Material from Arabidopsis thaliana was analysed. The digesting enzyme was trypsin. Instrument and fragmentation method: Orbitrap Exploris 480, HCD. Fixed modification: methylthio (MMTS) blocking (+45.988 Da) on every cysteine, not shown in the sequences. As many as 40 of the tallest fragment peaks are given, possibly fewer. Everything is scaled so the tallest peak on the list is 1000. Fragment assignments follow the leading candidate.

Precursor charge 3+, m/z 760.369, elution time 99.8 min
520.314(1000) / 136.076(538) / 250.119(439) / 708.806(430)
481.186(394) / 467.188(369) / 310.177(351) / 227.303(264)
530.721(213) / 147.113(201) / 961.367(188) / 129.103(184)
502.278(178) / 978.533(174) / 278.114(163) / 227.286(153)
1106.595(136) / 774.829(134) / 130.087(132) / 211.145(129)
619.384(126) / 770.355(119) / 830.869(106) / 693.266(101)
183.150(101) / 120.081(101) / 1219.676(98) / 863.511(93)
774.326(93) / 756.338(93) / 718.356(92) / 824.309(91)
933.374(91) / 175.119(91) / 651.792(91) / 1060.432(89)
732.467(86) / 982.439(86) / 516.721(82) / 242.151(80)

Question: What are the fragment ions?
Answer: 147.113 y1 +K, 310.177 y2 +Y, 520.314 y4 +PL, 619.384 y5 +V, 732.467 y6 +L, 863.511 y7 +M, 978.533 y8 +D, 1106.595 y9 +Q, 1219.676 y10 +I, 278.114 b2 +NY, 693.266 b5 +YHD, 824.309 b6 +M, 961.367 b7 +H, 481.186 b7^2, 1060.432 b8 +V, 530.721 b8^2, 708.806 b11^2 +IQD, 774.326 b12^2 +M, 830.869 b13^2 +L, 129.103 y1-18, 130.087 y1-17, 250.119 a2, 933.374 a7, 183.150 PL-28 internal, 211.145 PL internal, 242.151 IQ internal, 136.076 imm(Y), 774.829 b12^2 13C

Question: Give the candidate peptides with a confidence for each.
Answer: NYYHDMHVIQDMLVPLYK 99%

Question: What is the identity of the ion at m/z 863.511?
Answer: mz=863.511; ion=y7; description=the last 7 residues (MLVPLYK), charge 1+